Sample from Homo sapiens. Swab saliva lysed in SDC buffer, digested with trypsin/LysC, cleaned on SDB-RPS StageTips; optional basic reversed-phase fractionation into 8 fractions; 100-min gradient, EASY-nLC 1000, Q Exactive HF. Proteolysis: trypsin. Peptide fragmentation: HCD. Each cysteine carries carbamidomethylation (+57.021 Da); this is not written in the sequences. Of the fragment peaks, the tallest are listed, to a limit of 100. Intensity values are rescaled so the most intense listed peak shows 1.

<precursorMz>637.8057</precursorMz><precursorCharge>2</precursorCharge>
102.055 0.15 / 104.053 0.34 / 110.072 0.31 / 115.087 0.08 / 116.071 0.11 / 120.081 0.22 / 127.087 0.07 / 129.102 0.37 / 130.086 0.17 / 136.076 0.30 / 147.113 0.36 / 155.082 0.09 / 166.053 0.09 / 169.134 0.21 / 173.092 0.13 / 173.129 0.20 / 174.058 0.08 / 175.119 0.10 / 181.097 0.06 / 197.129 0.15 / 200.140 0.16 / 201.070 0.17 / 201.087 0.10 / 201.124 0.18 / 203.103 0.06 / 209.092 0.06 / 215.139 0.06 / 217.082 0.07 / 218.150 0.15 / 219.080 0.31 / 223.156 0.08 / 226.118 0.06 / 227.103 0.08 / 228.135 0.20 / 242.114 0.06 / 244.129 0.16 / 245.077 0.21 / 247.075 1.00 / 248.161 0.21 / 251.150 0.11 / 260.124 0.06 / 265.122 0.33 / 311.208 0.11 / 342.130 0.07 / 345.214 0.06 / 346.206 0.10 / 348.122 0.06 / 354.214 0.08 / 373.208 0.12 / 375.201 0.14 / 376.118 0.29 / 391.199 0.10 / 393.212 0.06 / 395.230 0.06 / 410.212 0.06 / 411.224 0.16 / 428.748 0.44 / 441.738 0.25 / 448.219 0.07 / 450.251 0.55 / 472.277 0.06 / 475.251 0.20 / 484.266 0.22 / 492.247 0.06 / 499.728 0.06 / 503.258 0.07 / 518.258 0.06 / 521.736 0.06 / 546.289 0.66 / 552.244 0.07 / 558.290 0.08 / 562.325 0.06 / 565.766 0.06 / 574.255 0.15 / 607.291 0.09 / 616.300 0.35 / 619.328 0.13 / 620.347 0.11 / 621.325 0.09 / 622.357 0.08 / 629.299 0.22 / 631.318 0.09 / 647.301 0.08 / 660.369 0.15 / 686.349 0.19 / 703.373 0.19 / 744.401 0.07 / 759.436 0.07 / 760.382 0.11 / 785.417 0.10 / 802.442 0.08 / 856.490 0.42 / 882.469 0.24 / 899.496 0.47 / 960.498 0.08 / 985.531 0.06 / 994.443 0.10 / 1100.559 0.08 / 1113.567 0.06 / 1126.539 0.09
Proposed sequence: MDEPVR[+0.9840]AEQAK, high; MDEPVRAEQ[+0.9840]AK, very low
Elemental formula: C52H87N15O20S | Calculated mass: 1273.5973 Da | Mass error: -0.3 ppm | Source protein: LLGL scribble cell polarity complex component 2 (LLGL2, Q6P1M3) | Position in protein: 756-766 | Protein's organism: Homo sapiens | Stretches of unproven order: M1-D2
Interpreted peaks under the best match: y1 = 147.113, y2 = 218.150, y3 = 346.206, y4 = 475.251, y5 = 546.289, y6 = 703.373, y7 = 802.442, y8 = 899.496, y8^2 = 450.251, b2 = 247.075, b3 = 376.118, y1-H2O = 129.102, y1-NH3 = 130.086, y2-H2O = 200.140, y2-NH3 = 201.124, y6-NH3 = 686.349, y7-NH3 = 785.417, y7-NH3^2 = 393.212, y8-NH3 = 882.469, y8-NH3^2 = 441.738, y10-NH3 = 1126.539, a2 = 219.080, a3 = 348.122, prec-NH3^2 = 629.299, int(DEP) = 342.130, int(PVR[+0.9840]) = 354.214, imm(E) = 102.055, imm(M) = 104.053